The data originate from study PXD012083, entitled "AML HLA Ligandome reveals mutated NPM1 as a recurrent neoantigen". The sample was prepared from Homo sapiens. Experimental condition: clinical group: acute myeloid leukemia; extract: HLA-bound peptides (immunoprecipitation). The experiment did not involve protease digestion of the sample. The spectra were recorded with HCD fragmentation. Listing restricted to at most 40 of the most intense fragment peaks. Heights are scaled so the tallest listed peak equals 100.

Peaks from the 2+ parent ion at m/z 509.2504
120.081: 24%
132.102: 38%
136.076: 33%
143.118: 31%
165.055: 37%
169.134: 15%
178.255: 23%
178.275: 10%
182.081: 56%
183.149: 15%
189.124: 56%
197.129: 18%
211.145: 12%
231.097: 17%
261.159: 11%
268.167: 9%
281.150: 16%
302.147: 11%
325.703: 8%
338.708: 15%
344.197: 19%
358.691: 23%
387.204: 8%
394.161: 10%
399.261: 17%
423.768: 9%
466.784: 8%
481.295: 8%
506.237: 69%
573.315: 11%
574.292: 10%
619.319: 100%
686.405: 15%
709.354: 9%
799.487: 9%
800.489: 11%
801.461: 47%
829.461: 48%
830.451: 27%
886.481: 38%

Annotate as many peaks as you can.
182.081 [y1], 281.150 [y2], 231.097 [b2], 394.161 [b3], 120.081 [immonium F], 136.076 [immonium Y]

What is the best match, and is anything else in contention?
TEYPVFVY
Confidence in the match: highly likely
Alternative assignments: none found